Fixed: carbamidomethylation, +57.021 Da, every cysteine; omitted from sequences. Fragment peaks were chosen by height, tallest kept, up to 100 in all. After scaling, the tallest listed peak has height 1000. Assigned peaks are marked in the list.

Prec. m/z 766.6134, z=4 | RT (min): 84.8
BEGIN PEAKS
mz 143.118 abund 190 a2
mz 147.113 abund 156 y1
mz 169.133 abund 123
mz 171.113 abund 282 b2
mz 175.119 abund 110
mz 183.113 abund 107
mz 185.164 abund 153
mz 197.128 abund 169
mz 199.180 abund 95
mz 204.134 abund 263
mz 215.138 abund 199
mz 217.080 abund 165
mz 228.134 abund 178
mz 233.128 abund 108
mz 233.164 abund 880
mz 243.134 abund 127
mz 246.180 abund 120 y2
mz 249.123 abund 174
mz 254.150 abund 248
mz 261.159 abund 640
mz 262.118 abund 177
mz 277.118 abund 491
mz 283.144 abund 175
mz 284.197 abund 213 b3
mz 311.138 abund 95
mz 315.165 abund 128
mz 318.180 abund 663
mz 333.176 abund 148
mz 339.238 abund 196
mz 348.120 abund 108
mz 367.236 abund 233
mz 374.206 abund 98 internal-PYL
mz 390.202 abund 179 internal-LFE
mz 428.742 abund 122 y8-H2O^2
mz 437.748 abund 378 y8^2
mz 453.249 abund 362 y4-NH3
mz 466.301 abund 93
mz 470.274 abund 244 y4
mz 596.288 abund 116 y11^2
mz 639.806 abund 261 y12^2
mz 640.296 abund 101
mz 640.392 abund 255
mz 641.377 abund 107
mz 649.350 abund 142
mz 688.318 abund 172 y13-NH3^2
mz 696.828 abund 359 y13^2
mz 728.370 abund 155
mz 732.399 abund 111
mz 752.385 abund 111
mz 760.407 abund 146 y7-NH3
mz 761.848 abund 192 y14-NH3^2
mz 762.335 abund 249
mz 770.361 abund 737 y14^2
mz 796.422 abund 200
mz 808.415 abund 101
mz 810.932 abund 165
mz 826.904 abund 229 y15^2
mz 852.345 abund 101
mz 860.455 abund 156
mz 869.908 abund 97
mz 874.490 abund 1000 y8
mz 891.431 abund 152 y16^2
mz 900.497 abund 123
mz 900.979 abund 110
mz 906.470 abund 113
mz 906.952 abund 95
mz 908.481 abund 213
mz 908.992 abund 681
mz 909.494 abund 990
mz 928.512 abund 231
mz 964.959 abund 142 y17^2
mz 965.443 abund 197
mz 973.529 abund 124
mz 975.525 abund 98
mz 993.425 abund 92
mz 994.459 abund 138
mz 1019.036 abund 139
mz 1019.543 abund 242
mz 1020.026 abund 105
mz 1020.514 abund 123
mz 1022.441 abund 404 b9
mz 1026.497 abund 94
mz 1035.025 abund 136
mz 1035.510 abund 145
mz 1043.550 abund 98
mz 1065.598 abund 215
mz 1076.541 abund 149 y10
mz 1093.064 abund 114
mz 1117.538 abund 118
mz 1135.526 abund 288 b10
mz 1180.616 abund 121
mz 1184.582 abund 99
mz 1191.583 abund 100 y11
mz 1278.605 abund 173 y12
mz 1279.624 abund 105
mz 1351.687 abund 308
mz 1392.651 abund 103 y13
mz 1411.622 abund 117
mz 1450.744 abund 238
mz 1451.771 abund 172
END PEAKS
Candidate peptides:
1. AVLACCSPYLFEIFNSDSDPHGISHVK	very strong, 99%
Modified residues: only the fixed ones
Formula: C136H203N35O42S2
Theoretical neutral mass: 3062.4266 Da
Intensity explained: 33%
Bond coverage: 15 of 26
Taxon: Homo sapiens
Order taken from the database: A1-V2, A4-Y9, S18-D19, P20-I23, S24-H25

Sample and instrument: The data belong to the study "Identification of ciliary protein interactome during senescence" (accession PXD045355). The sample originates from Homo sapiens. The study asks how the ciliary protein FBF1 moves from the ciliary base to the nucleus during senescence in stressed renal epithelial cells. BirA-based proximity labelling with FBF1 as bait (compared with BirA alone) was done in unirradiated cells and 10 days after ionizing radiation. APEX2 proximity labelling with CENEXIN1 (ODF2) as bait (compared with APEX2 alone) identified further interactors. Conditions of this sample: strain: RPTEC/TERT1; material: renal proximal tubular epithelial cells; genotype: APEX2 only; extract: streptavidin enrichment of biotinylated proteins. The digesting enzyme was trypsin. Source instrument: Q Exactive.